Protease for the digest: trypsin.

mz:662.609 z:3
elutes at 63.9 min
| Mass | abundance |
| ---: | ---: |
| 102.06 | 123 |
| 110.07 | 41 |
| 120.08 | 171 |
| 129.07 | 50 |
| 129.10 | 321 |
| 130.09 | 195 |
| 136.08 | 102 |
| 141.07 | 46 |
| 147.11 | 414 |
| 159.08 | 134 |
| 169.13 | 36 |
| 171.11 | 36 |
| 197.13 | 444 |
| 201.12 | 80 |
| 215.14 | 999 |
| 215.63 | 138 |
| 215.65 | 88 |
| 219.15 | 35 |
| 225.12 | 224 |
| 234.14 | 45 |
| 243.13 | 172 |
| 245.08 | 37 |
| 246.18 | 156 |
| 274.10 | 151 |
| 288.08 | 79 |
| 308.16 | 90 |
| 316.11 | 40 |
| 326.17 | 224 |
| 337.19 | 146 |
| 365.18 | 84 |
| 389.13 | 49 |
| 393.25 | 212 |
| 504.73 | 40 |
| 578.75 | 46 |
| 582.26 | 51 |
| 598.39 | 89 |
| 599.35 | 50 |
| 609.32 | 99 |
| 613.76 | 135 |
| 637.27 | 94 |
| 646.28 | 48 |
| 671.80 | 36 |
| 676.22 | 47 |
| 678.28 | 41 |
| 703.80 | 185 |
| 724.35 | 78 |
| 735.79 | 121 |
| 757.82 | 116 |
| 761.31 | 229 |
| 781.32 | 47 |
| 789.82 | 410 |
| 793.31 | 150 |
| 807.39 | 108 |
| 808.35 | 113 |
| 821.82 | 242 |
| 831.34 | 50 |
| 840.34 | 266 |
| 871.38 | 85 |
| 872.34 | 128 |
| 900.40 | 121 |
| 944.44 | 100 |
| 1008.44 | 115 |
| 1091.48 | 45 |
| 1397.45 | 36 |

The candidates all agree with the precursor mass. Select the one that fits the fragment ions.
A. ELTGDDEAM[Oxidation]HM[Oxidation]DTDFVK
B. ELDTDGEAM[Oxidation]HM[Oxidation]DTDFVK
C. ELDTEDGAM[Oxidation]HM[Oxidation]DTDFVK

A. Ion types: b and y; matched: 17 for A, 14 for B and 13 for C.

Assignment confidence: 0.99
Ion assignments: 215.14 a2 | 197.13 y3(2+) | 147.11 y1 | 789.82 y14-64(2+) | 129.10 y1-18 | 840.34 y15-64(2+) | 821.82 y14(2+) | 761.31 y13-64(2+) | 225.12 b2-18 | 326.17 b3-18 | 393.25 y3 | 130.09 y1-17 | 703.80 y12-64(2+) | 243.13 b2 | 120.08 Imm-F | 246.18 y2 | 274.10 internal TGD | 793.31 y13(2+) | 613.76 y10(2+) | 159.08 internal TG | 872.34 y15(2+) | 102.06 a1 | 735.79 y12(2+) | 1008.44 y8 | 807.39 y7-64 | 944.44 y8-64 | 609.32 y5 | 871.38 y7 | 288.08 internal GDD | 724.35 y6 | 831.34 b8 | 389.13 internal TGDD | 646.28 y11-64(2+) | 141.07 internal TG-18 | 1091.48 y9-64 | 110.07 Imm-H | 678.28 y11(2+) | 504.73 y8(2+) | 316.11 internal DEA | 245.08 internal DE